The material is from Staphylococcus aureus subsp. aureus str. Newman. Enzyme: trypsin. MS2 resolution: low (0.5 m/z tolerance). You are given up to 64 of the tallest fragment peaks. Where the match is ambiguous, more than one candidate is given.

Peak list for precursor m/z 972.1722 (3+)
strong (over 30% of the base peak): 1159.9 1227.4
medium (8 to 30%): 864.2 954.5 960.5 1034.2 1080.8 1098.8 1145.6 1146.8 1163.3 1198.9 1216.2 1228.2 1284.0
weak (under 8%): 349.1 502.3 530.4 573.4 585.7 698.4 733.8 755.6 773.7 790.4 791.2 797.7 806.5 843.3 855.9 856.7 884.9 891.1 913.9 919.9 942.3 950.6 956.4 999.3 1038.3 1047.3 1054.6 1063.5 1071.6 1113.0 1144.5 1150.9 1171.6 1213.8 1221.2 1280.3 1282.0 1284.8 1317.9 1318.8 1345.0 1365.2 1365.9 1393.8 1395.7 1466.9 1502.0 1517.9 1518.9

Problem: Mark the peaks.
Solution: y5 at 530.4, y7 +YI at 806.5, y10 +PEI at 1145.6, y12 +NK[+8.0142] at 1395.7, y12^2 at 698.4, y13 +A at 1466.9, y14^2 +L at 790.4, y15^2 +F at 864.2, y18^2 +LQV at 1034.2, y19^2 +E at 1098.8, y20^2 +E at 1163.3, y21^2 +A at 1198.9, y22^2 +G at 1227.4, y23^2 +I at 1284.0, y24^2 +Y at 1365.2, y25^2 +G at 1393.8, b3 +QGY at 349.1, b10-18 at 1071.6, b11-17 at 1171.6, y10+i at 1146.8

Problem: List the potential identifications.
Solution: QGYIGAEELQVFLANK[+8.0142]PEIYIC[+57.0215]GGTK[+8.0142] (confidence 99%)